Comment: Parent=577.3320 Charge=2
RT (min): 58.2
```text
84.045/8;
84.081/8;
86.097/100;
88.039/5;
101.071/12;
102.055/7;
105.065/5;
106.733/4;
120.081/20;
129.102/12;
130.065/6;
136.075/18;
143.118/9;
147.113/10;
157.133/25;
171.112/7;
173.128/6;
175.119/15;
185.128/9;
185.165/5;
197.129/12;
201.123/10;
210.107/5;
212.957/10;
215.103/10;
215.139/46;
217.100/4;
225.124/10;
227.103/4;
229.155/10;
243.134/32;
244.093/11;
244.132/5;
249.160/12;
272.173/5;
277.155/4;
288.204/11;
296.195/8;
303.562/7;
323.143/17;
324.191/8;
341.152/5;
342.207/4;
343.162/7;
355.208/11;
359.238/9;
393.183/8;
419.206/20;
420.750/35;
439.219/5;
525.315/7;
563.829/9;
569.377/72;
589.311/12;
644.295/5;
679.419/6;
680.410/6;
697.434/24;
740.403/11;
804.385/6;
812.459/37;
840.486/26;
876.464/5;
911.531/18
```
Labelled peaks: y1 +R = 175.119 | y2 +L = 288.204 | y3 +A = 359.238 | y5 +PL = 569.377 | y6 +Q = 697.434 | y7 +D = 812.459 | y8 +V = 911.531 | b2 +EL = 243.134 | b3 +V = 342.207 | y6-NH3 = 680.410 | b2-H2O = 225.124 | b3-H2O = 324.191 | b4-H2O = 439.219 | a1 = 102.055 | a2 = 215.139 | int. LA-CO = 157.133 | int. LA = 185.128 | int. VD = 215.103 | int. DQ = 244.093 | int. VDQ = 343.162 | imm(E-H2O) = 84.045 | imm(L/I) = 86.097 | imm(D) = 88.039 | imm(Q) = 101.071
Hits:
1. ELVDQPLALR (prob. 99%)
Modified residues: none
Elemental formula: C51H88N14O16
Bonds covered: 7 of 9
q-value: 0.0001
Observed mass: 1152.649 Da
Stretches of unproven order: E1-L2, P6-L7

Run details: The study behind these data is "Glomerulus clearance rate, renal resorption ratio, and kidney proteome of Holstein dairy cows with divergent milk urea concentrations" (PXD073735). Organism: Bos taurus. Sample conditions: strain: German Holstein; material: kidney cortex and medulla; medium: total mixed ration, 15% crude protein. The proteins had been digested by trypsin. The peptides were measured on Q Exactive HF.